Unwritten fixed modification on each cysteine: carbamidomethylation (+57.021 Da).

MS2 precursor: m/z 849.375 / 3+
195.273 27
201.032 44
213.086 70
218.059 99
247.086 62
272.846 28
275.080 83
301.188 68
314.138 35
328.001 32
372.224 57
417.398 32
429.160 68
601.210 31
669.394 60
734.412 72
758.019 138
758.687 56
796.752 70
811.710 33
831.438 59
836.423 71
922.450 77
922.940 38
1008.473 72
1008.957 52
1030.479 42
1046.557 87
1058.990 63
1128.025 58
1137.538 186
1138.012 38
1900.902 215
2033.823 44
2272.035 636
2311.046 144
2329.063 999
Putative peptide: not identified
Measured neutral mass: 2545.103 Da

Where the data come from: The analysed material came from Flavobacterium johnsoniae. Conditions of this sample: strain: CJ1827 (streptomycin-resistant derivative of ATCC 17061); material: cell lysate; medium: Casitone Yeast Extract (CYE); extract: anti-GFP co-immunoprecipitation after DSSO cross-linking. The sample was digested using trypsin. Analysis was carried out on Q Exactive Plus. Processing: isotope clusters collapsed and converted to charge 1; other peaks left as measured.